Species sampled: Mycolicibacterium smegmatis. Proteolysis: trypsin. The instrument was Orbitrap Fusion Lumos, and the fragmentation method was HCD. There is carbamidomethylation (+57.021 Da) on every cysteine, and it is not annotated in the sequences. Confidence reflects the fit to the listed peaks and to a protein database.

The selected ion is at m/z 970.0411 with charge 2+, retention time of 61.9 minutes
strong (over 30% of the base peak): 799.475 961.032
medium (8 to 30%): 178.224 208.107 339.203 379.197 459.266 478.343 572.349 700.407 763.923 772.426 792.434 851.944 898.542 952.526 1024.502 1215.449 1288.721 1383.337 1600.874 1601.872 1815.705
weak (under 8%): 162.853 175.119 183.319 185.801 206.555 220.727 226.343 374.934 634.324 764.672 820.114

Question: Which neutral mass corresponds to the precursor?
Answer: Neutral mass: 1938.068 Da; formula: (m/z − 1.00728) × 2.

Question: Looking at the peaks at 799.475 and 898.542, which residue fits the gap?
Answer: Measured gap 99.067 versus residue mass 99.068: a match to valine (V).

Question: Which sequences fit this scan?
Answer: {"QPIGPGTYNLVVQLGNLR": "confident"}

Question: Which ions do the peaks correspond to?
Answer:
m/z 961.032: parent-18^2+
m/z 799.475: y7
m/z 898.542: y8
m/z 700.407: y6
m/z 1288.721: y11
m/z 459.266: y4
m/z 572.349: y5
m/z 1601.872: y15 isotope
m/z 208.107: b2-18
m/z 379.197: b4-17
m/z 772.426: y14^2+
m/z 1600.874: y15
m/z 339.203: b3
m/z 763.923: y14-17^2+
m/z 792.434: y15-17^2+
m/z 1024.502: b10-17
m/z 634.324: b7-17
m/z 175.119: y1

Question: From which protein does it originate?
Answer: Conserved membrane protein (MSMEI_5921, I7GG26), residues 210 to 227 (shared; other genes: 1).

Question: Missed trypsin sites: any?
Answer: Zero.